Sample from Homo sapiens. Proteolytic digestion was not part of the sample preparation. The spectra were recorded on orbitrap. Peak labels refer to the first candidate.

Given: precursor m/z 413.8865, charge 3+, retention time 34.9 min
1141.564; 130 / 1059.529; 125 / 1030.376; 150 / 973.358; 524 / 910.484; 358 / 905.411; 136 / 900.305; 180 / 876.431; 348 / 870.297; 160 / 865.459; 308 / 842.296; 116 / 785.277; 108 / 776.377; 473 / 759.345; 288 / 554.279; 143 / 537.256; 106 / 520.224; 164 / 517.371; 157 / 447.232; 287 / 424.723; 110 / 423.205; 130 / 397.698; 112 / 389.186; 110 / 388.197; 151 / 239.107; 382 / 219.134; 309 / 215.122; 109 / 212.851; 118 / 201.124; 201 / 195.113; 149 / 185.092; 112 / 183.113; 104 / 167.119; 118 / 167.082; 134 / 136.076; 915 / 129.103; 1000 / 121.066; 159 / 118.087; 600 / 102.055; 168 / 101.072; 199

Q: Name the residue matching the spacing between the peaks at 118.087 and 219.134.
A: gap=101.047; residue=threonine (T); residue mass=101.048

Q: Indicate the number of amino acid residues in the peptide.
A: Peptide length = 10 residues.

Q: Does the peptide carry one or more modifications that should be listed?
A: None.

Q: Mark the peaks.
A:
- 136.08: imm Y
- 118.09: y1
- 776.38: b6-H2O
- 876.43: b7-NH3
- 219.13: y2
- 447.23: b7(2+)
- 201.12: y2-H2O
- 101.07: imm Q
- 102.06: imm E
- 520.22: b4-NH3
- 423.21: b3
- 397.70: b6(2+)
- 389.19: b6-NH3(2+)
- 537.26: b4

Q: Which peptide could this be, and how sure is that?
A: KMYNKEVQTV
Estimated probability: 99%

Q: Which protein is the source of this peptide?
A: Lysine-specific demethylase 9 (RSBN1, Q5VWQ0), residues 272 to 281.

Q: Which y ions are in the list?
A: y1 and y2.

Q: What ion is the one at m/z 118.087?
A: That peak, m/z 118.087, is y1: the last residue (V), charge 1+.